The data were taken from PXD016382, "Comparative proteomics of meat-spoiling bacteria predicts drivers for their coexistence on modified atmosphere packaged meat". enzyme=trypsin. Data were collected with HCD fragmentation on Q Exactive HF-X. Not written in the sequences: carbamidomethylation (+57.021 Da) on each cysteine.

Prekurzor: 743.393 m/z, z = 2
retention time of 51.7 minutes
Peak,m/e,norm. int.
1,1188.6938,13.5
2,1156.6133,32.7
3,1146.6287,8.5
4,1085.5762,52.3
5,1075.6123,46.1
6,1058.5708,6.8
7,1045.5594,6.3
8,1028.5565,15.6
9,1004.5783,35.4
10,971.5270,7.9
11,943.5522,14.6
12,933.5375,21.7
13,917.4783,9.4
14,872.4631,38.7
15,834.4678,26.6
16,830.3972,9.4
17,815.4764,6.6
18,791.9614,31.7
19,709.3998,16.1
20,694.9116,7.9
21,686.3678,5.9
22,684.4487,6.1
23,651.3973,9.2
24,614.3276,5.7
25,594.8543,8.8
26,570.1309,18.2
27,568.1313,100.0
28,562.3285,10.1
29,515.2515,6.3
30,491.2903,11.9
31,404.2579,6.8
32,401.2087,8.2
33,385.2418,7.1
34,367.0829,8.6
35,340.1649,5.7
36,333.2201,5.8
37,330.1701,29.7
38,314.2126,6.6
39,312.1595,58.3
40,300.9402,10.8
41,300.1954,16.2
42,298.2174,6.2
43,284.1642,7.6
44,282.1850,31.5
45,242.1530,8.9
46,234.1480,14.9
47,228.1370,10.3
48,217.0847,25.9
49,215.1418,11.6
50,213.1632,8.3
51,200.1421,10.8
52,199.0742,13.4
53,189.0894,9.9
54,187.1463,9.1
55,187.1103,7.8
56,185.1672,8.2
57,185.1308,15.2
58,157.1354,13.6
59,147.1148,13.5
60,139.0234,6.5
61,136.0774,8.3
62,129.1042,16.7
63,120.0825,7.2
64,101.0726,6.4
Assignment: DTLAGGVYFASAVSK [0.99]
PTMs: none | Intensity explained: 41% | Backbone bonds with an ion: 13 of 14 | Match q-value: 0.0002 | Source protein: CamS family sex pheromone protein (RAK27_08380, A0AAW9K4Q2) | Protein positions: 239-253 | Residues the ladder does not order: D1-T2
Ion assignments:
120.0825  immonium F
129.1042  y_1-H2O
136.0774  immonium Y
147.1148  y_1
189.0894  a_2
199.0742  b_2-H2O
217.0847  b_2
234.1480  y_2
242.1530  int LAG
312.1595  b_3-H2O
330.1701  b_3
333.2201  y_3
401.2087  b_4
404.2579  y_4
491.2903  y_5
515.2515  b_6
562.3285  y_6
614.3276  b_7
709.3998  y_7
872.4631  y_8
971.5270  y_9
1028.5565  y_10
1085.5762  y_11
1156.6133  y_12